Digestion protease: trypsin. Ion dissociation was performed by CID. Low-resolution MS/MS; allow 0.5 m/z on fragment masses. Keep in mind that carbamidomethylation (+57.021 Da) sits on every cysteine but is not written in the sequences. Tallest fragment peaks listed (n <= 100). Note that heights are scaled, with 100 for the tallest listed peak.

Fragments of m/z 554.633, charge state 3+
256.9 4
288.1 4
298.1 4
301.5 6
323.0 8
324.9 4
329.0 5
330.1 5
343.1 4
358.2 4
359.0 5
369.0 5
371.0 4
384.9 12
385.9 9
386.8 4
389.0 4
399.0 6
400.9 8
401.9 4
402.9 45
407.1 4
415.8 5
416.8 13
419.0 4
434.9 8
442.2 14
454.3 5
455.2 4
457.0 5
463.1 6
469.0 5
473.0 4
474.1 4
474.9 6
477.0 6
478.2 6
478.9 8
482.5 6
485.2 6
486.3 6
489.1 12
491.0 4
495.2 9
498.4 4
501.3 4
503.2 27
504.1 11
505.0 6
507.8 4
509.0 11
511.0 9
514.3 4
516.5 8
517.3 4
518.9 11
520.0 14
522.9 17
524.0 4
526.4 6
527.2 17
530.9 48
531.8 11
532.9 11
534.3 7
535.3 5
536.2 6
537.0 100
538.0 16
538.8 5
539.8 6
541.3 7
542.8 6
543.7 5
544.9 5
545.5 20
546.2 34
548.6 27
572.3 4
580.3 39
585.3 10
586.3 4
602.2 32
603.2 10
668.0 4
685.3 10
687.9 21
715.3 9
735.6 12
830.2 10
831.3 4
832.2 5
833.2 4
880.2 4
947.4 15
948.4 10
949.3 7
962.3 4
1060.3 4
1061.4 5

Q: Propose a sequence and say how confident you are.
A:
- LQENSLFDIVNTIR [very strong]

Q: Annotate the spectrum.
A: 288.1 y2, 503.2 y4, 602.2 y5, 715.3 y6, 830.2 y7, 489.1 y8(2+), 546.2 y9(2+), 685.3 b6, 832.2 b7, 416.8 b7(2+), 947.4 b8, 530.9 b9(2+), 580.3 b10(2+), 687.9 b12(2+), 585.3 y5-NH3, 537.0 y9-H2O(2+), 735.6 b13-H2O(2+), 548.6 p-H2O(3+), 504.1 y4 13C, 586.3 y5-NH3 13C, 603.2 y5 13C, 831.3 y7 13C, 948.4 b8 13C

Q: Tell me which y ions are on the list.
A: y2, y4, y5, y6, y7, y8 and y9.

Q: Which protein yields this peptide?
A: Protease 4 (sppA, P08395), residues 92 to 105.